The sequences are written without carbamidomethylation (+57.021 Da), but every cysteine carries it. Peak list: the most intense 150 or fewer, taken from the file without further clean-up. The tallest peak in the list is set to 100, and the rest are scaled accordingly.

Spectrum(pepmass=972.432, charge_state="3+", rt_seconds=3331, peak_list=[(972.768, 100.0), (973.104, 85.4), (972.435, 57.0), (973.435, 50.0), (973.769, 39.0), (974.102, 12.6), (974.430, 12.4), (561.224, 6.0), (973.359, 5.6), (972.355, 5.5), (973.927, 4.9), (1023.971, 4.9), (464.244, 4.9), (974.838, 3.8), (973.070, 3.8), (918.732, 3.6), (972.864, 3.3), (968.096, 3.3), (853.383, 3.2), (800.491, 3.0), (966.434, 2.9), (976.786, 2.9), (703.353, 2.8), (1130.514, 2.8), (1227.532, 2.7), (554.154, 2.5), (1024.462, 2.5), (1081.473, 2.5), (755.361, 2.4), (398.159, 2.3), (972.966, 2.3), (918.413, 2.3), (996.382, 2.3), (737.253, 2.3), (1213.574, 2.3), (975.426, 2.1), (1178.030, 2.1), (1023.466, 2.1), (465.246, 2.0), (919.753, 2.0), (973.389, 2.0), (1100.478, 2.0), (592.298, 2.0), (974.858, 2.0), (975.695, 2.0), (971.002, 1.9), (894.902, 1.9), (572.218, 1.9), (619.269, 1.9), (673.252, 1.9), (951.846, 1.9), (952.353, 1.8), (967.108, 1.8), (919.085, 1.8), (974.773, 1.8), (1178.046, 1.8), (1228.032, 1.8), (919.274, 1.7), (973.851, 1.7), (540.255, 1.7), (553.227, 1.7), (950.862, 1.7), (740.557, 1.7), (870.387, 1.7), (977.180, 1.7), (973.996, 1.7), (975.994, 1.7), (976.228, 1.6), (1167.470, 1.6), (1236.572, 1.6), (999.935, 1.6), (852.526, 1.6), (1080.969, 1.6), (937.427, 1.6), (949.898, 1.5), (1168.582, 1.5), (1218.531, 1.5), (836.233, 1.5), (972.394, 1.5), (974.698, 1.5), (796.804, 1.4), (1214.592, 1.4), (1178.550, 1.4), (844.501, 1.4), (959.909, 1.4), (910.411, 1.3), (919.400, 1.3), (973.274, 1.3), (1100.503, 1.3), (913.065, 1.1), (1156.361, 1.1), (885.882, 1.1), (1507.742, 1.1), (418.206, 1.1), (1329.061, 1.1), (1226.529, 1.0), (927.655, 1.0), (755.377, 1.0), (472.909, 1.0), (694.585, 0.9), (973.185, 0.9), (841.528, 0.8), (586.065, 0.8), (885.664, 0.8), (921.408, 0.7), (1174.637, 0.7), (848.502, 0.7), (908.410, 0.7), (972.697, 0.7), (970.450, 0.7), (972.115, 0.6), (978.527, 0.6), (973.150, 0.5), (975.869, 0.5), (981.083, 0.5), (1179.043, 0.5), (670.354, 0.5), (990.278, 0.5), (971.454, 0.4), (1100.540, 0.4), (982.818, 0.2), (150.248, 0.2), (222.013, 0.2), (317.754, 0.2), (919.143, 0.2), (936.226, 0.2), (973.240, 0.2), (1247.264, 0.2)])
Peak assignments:
- 464.244: y4
- 592.298: y5 +Q
- 755.377: y6 +Y
- 870.387: y7 +D
- 1100.503: y9 +MV
- 619.269: y10 2+ +H
- 1178.046: y20 2+
- 561.224: b5
- 1100.478: b10
- 1213.574: b11 +I
- 908.410: b16 2+
- 1023.466: b18 2+ +MV
- 1080.969: b19 2+ +D
- 1226.529: b21 2+ +YQ
- 853.383: y7-NH3
- 966.434: p-H2O 3+
- 972.435: p 3+
- 465.246: y4 isotope
- 972.768: p 3+ isotope
- 1023.971: b18 2+ isotope
- 1081.473: b19 2+ isotope
- 1178.550: y20 2+ isotope
- 1179.043: y20 2+ 2nd isotope
Shortlist: {"YPGQDPVDLDIYQSSHMVDYQPYGK": "highly likely, 90%"}
Calculated monoisotopic mass: 2914.3120 Da
Matched intensity: 36%
Bonds covered: 9 of 24
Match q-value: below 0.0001

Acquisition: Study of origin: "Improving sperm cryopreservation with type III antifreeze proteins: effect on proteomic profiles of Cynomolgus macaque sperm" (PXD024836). Sample conditions: organism: Macaca fascicularis; material: sperm. The digesting enzyme was trypsin. What were the spectra measured on? timsTOF Pro.